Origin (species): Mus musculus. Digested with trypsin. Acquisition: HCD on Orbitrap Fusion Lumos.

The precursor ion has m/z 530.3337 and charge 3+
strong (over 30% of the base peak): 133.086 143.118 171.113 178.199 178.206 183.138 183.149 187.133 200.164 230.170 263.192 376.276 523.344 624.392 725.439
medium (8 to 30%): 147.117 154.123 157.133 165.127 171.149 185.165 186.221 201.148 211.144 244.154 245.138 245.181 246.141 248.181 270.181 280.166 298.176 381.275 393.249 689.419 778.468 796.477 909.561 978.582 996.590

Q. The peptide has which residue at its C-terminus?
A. It is lysine (K).

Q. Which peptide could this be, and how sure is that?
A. AVVLPISLATTFK(tmt) - confident, 99%

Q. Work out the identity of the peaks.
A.
m/z 143.118: a2+
m/z 171.113: b2+
m/z 230.170: intact tag
m/z 270.181: b3+
m/z 280.166: internal-PIS-H2O
m/z 298.176: internal-PIS
m/z 376.276: y1+
m/z 523.344: y2+
m/z 624.392: y3+
m/z 725.439: y4+
m/z 778.468: y5-H2O+
m/z 796.477: y5+
m/z 909.561: y6+
m/z 978.582: y7-H2O+
m/z 996.590: y7+